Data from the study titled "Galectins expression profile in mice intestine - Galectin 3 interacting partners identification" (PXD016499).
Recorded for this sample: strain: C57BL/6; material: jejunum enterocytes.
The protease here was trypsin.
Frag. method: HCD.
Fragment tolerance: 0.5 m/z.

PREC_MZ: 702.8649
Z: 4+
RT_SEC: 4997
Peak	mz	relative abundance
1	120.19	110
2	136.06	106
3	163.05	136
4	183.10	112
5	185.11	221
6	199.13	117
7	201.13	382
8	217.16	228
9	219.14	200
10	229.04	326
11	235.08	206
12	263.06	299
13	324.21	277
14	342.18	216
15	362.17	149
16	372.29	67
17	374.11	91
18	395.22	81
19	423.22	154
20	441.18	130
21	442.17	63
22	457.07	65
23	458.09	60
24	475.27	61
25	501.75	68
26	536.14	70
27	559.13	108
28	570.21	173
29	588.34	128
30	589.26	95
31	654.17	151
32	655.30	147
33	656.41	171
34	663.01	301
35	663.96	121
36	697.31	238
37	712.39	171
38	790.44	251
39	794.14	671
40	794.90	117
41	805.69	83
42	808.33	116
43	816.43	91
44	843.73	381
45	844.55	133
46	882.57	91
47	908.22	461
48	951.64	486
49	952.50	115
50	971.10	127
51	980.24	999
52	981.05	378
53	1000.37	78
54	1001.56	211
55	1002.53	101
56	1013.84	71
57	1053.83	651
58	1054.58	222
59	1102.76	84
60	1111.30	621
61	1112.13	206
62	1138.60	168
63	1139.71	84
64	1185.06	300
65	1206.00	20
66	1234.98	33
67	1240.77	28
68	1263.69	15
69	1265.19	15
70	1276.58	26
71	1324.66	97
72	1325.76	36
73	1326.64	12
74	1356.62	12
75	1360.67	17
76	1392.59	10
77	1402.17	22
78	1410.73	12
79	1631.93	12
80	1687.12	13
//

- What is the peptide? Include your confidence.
  EVLVFDFGSEVYVWHGKEVTLAQR (prob. 95%)

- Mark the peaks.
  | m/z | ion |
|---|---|
| 120.19 | Imm-F |
| 136.06 | Imm-Y |
| 201.13 | a(2) |
| 229.04 | b(2) |
| 324.21 | b(3)-H2O |
| 342.18 | b(3) |
| 374.11 | y(3) |
| 423.22 | b(4)-H2O |
| 441.18 | b(4) |
| 475.27 | y(12)^3+ |
| 501.75 | y(9)^2+ |
| 588.34 | y(5) or b(5) |
| 663.01 | y(11)^2+ |
| 712.39 | y(12)^2+ |
| 790.44 | y(20)^3+ |
| 794.14 | y(13)^2+ |
| 816.43 | y(7) |
| 843.73 | y(14)^2+ |
| 908.22 | y(15)^2+ |
| 951.64 | y(16)^2+ |
| 971.10 | y(17)-H2O^2+ |
| 980.24 | y(17)^2+ |
| 1001.56 | y(9) |
| 1002.53 | y(9) isotope |
| 1053.83 | y(18)^2+ |
| 1111.30 | y(19)^2+ or b(19)^2+ |
| 1138.60 | y(10) |
| 1139.71 | y(10) isotope |
| 1185.06 | y(20)^2+ |
| 1324.66 | y(11) |
| 1325.76 | y(11) isotope |

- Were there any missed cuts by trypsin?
  Missed cleavages: 1; C-terminal to K17.

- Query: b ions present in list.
  b2, b3 and b4.

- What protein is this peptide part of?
  Supervillin (Svil, Q8K4L3), residues 1549 to 1572.